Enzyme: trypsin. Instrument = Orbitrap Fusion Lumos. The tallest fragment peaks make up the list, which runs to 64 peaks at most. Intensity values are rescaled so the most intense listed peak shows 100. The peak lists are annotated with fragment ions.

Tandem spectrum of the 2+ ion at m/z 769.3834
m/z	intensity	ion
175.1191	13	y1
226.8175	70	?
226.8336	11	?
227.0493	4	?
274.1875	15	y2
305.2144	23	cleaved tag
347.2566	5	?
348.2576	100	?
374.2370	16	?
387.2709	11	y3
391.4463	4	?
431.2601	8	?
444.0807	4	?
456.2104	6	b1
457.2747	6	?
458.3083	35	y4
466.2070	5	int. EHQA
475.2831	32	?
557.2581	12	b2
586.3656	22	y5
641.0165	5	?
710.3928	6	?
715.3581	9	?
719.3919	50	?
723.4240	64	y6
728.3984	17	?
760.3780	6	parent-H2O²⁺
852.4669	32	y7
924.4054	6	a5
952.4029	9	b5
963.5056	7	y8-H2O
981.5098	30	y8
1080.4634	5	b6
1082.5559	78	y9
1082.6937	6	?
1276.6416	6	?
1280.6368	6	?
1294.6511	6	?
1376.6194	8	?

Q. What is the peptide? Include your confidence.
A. (tmtpro)-C(triox)TEEHQAIVR
Probability: 0.90
Alternative assignments: none in contention

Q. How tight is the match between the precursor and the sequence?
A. Expected m/z 769.3836; deviation -0.3 ppm.

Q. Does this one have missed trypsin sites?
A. Count: 0.

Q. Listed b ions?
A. b1, b2, b5 and b6.